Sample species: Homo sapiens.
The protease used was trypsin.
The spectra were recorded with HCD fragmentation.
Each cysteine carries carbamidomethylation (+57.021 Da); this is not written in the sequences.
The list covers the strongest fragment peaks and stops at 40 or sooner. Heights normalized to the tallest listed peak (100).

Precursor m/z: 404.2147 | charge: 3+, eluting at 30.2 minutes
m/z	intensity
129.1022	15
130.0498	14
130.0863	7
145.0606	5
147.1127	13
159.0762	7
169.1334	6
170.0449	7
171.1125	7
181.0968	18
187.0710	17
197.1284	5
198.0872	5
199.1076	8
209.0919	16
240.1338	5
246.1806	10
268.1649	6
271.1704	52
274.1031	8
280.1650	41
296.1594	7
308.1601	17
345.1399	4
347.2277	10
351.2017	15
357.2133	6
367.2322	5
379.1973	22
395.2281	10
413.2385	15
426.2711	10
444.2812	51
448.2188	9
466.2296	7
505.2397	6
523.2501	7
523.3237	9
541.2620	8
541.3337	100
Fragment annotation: y1 = 147.1127, y2 = 246.1806, y3 = 347.2277, y4 = 444.2812, y5 = 541.3337, y5^2+ = 271.1704, b6 = 541.2620, y1-H2O = 129.1022, y1-NH3 = 130.0863, y4-H2O = 426.2711, y5-H2O = 523.3237, b2-H2O = 209.0919, b3-H2O = 308.1601, b4-H2O = 379.1973, b5-H2O = 466.2296, b6-H2O = 523.2501, a2 = 199.1076, internal-SG = 145.0606, internal-AS = 159.0762, internal-PV-CO = 169.1334, internal-VA = 171.1125, internal-GE = 187.0710, internal-PV = 197.1284, internal-PVA = 268.1649, internal-SGE = 274.1031, internal-PPT = 296.1594, internal-ASGE = 345.1399, internal-PPTV = 395.2281
ID: EPVASGEPPTVK (very strong)
PTMs: none | Chemical formula: C53H87N13O19 | Error: -1.5 ppm | Bonds covered: 6 of 11 | Observed mass: 1209.622 Da | Order not fixed by the main ion series: E1-G6